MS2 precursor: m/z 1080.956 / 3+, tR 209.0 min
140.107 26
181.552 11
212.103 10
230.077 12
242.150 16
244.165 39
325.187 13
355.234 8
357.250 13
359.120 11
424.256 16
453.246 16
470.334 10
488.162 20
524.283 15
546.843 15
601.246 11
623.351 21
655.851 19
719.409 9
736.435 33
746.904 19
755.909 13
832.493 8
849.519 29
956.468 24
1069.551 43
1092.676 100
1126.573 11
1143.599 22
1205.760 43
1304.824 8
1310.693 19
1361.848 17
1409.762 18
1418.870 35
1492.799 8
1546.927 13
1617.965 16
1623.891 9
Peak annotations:
- 212.103: int. PN
- 230.077: b(2)
- 242.150: int. GK[+56.0262]
- 244.165: y(2)
- 325.187: int. LPN
- 355.234: int. LGK[+56.0262]
- 357.250: y(3)
- 359.120: b(3)
- 424.256: int. VLPN
- 453.246: int. PNIQ
- 470.334: y(4)
- 488.162: b(4)
- 524.283: int. PNIQA
- 546.843: y(10)++
- 601.246: b(5)
- 623.351: int. PNIQAV
- 655.851: b(11)++
- 746.904: b(13)-H2O++
- 755.909: b(13)++
- 956.468: b(8)
- 1069.551: b(9)
- 1092.676: y(10)
- 1126.573: b(10)
- 1205.760: y(11)
- 1304.824: y(12)
- 1310.693: b(11)
- 1361.848: y(13)
- 1409.762: b(12)
- 1418.870: y(14)
- 1492.799: b(13)-H2O
- 1546.927: y(15)
- 1617.965: y(16)
- 1623.891: b(14)
Top hit: NDEELNKLLGK[+56.0262]VTIAQGGVLPNIQAVLLPK [fairly confident, 90%]
Modifications: propionylation on K11 | Intensity explained: 83% | Bonds covered: 20 of 29 | Measured neutral mass: 3239.846 Da | Order not shown by the fragments: N1-D2, N6-L8, P21-V26, P29-K30

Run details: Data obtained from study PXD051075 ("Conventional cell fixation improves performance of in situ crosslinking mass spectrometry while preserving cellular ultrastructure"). Species in the dataset: Escherichia coli and Homo sapiens. Sample conditions: strain: A549; material: cells; treatment: 4% formaldehyde fixation; dose: 1 mM labeling reagent; time: 30 min labeling; medium: Ham's F-12K with 10% FBS. The peptides come from proteins digested with trypsin. Precursors were fragmented using HCD; instrument: Orbitrap Eclipse.